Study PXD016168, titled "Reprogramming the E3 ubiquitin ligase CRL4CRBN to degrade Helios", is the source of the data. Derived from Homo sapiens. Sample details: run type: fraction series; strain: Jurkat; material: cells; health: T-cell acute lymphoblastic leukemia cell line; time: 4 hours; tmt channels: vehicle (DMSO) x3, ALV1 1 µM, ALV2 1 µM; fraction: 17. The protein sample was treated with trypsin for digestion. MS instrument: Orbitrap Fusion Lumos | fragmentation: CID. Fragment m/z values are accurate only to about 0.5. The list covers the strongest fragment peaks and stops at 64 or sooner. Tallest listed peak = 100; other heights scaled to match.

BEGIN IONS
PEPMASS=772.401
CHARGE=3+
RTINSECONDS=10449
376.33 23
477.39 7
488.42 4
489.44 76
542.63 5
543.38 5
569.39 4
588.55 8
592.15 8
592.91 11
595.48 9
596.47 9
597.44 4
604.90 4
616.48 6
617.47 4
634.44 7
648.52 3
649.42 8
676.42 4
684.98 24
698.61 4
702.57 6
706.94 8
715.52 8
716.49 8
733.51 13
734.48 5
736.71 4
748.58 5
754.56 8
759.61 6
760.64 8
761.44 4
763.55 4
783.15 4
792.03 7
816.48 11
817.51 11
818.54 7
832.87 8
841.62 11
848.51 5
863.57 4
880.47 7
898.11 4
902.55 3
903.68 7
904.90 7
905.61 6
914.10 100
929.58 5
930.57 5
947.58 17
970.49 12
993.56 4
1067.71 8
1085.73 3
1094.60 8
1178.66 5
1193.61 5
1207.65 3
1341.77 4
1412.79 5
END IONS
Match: SFANTLVDVC(cam)AYAGSGNVLK(tmt), very strong, 99%
Modified residues: carbamidomethylation on C10 and a TMT 6/10/11-plex tag on K20; Theoretical neutral mass: 2314.1830 Da; Bond coverage: 14 of 19; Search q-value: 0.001; Order not shown by the fragments: S1-T5, G14-S15
Marked peaks: {"376.33": "y1", "489.44": "y2", "569.39": "y9(2+)", "588.55": "y3", "604.90": "y10(2+)", "616.48": "b6-H2O", "634.44": "b6", "684.98": "y11(2+)", "702.57": "y4", "706.94": "b13(2+)", "715.52": "b7-H2O", "716.49": "b7-NH3", "733.51": "b7", "759.61": "y5", "792.03": "y13(2+)", "841.62": "y14(2+)", "848.51": "b8", "898.11": "y15(2+)", "903.68": "y7", "914.10": "b18(2+)", "929.58": "b9-H2O", "930.57": "b9-NH3", "947.58": "b9", "970.49": "b19(2+)", "1178.66": "b11", "1341.77": "b12", "1412.79": "b13"}